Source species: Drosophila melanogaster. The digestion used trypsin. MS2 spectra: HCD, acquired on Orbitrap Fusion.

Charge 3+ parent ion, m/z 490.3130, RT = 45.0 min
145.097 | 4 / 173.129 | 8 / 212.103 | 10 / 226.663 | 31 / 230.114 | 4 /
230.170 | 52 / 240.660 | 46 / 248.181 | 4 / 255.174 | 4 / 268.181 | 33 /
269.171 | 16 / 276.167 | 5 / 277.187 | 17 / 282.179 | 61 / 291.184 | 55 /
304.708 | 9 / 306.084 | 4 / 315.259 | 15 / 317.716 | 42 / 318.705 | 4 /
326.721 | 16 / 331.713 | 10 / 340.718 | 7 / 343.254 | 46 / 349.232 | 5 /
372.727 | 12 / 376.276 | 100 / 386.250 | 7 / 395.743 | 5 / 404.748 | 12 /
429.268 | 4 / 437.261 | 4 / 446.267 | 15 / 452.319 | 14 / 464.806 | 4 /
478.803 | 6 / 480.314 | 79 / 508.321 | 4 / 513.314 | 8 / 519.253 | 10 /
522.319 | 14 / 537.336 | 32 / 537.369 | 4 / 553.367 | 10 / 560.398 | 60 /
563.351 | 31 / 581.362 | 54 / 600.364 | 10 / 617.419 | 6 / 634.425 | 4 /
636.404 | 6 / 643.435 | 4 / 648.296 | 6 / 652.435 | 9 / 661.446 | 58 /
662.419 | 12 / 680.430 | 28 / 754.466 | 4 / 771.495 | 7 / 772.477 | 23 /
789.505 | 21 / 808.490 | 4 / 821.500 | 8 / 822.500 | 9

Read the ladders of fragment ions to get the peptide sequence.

The precursor ion at m/z 490.3130 carries charge 3+, so its neutral mass is 1467.917 Da.

y ions read from the C-terminal end; the starting point is water plus a proton (19.018):
y1 376.276: +357.258 = K(+229.16)
y3 560.398: +184.122 = a gap that may be A + L/I (this step gives no order)
y4 661.446: +101.048 = T
y5 789.505: +128.059 = Q
Taking the last y ion from MH+ leaves 679.42 = a stretch of undetermined residues

The b ions, taken from the N-terminus, build up from a proton (1.007):
b1 343.254: +342.247 = L/I with the terminal +229.16
b2 480.314: +137.060 = H
b3 581.362: +101.048 = T
b4 680.430: +99.068 = V
b5 808.490: +128.060 = Q

Sequence with mass gaps: (tmt)-LHTVQT<gap 184.122>K(tmt). I and L are not distinguished.

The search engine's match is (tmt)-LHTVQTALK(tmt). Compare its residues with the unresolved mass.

184.122 = AL (calculated 184.121)
The peptide's calculated mass is 1467.918 Da.

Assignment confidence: 99%
Fragment matches: [(376.276, "y1+"), (480.314, "b2+"), (282.179, "b3-H2O++"), (560.398, "y3+"), (661.446, "y4+"), (291.184, "b3++"), (581.362, "b3+"), (230.170, "intact tag"), (343.254, "b1+"), (240.660, "b2++"), (563.351, "b3-H2O+"), (680.430, "b4+"), (772.477, "y5-NH3+"), (789.505, "y5+"), (315.259, "a1+"), (446.267, "b6-H2O++"), (452.319, "a2+"), (404.748, "b5++"), (662.419, "b4-H2O+"), (331.713, "b4-H2O++"), (212.103, "int(QT-H2O)"), (553.367, "a3+"), (652.435, "a4+"), (386.250, "y5-H2O++"), (771.495, "y5-H2O+"), (340.718, "b4++"), (395.743, "b5-H2O++"), (808.490, "b5+"), (230.114, "int(QT)"), (643.435, "y4-H2O+")]